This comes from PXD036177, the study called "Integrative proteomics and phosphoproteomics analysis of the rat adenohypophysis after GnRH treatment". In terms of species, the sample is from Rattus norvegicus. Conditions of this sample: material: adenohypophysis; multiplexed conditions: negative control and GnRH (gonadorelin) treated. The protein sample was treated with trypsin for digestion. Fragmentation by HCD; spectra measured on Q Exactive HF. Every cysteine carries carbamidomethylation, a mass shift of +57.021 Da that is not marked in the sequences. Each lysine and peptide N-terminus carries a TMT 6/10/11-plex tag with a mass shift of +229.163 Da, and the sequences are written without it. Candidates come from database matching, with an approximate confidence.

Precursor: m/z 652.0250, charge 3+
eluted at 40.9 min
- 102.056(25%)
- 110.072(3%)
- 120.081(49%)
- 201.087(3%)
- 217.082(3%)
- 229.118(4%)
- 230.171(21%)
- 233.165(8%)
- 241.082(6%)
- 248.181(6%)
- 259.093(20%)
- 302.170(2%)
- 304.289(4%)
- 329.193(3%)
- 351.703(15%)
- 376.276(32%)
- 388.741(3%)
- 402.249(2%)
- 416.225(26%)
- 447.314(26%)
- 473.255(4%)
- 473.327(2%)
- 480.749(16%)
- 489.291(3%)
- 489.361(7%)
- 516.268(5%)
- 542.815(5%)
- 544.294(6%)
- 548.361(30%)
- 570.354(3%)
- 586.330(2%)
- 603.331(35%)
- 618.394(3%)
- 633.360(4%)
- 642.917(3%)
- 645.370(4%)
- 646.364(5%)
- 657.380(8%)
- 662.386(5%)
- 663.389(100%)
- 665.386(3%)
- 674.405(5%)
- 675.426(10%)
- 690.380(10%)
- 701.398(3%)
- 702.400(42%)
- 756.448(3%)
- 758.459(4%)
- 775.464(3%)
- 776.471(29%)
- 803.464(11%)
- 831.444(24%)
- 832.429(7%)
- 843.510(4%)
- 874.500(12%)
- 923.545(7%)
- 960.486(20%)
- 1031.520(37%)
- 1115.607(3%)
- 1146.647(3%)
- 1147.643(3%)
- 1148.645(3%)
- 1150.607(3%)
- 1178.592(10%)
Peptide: TASNVEEAFIN(+0.98)TAK
Confidence: 99%
Molecular formula: C80[13C]8H142N18[15N]2O29 | Calculated mass: 1953.0461 Da | Error: +3.6 ppm | Explained intensity: 70% | Backbone bonds with an ion: 11 of 13 | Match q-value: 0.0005 | Protein: Ras-related protein Rab-2A (Rab2a, P05712) | Protein positions: 152-165 | Observed mass: 1953.053 Da | Residues the ladder does not order: T1-S3
Explained peaks: 663.389 (y4), 120.081 (immonium F), 702.400 (b5), 1031.520 (b8), 603.331 (b4), 376.276 (y1), 548.361 (y3), 776.471 (y5), 447.314 (y2), 102.056 (immonium E), 831.444 (b6), 230.171 (intact tag), 960.486 (b7), 259.093 (internal-EE), 1178.592 (b9), 923.545 (y6), 241.082 (internal-EE-H2O), 646.364 (y4-NH3), 674.405 (a5), 758.459 (y5-H2O), 229.118 (internal-VE), 388.741 (y5 2+), 489.291 (b3), 201.087 (internal-EA), 217.082 (internal-N(+0.98)T)